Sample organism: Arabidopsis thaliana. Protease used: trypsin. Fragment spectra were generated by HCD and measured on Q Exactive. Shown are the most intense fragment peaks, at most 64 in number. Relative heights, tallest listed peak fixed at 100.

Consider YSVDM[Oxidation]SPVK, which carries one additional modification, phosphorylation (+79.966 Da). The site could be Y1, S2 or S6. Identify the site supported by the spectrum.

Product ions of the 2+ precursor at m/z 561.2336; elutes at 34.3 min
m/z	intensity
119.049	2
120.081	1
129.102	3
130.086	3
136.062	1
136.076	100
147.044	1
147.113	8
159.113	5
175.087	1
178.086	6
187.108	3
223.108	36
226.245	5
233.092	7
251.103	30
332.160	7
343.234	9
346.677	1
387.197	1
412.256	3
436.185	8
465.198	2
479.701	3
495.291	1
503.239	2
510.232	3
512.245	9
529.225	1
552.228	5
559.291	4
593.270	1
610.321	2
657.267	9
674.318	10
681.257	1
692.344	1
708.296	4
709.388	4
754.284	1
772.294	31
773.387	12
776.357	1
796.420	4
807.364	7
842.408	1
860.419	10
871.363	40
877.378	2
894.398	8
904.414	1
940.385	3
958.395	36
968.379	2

S6, not S2, is consistent with b2 at 251.103, y6 at 772.294 and y7 at 871.363. Ion(s) y6 at 772.294, y7 at 871.363 and y8 at 958.395: match for S6, no match for Y1. Assigned site S6: YSVDM[Oxidation]S[Phospho]PVK.

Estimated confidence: high, 99%
Ion assignments:
136.076  Imm-Y
871.363  y7
223.108  a2
958.395  y8
772.294  y6
251.103  b2
773.387  y7-H3PO4
860.419  y8-H3PO4
674.318  y6-H3PO4
343.234  y3
512.245  precursor-H3PO4^2+
657.267  y5
147.113  y1
436.185  y7^2+
894.398  y8-CH4SO
332.160  b3-H2O
807.364  y7-CH4SO
233.092  b2-H2O
552.228  precursor-H2O^2+
159.113  internal-SV-CO
708.296  y6-CH4SO
559.291  y5-H3PO4
129.102  y1-H2O
479.701  y8^2+
130.086  y1-NH3
187.108  internal-SV
940.385  y8-H2O
412.256  y4-H3PO4
510.232  y4
465.198  b4
877.378  b8-H3PO4
387.197  y7-H3PO4^2+
593.270  y5-CH4SO
681.257  b6-H3PO4
754.284  y6-H2O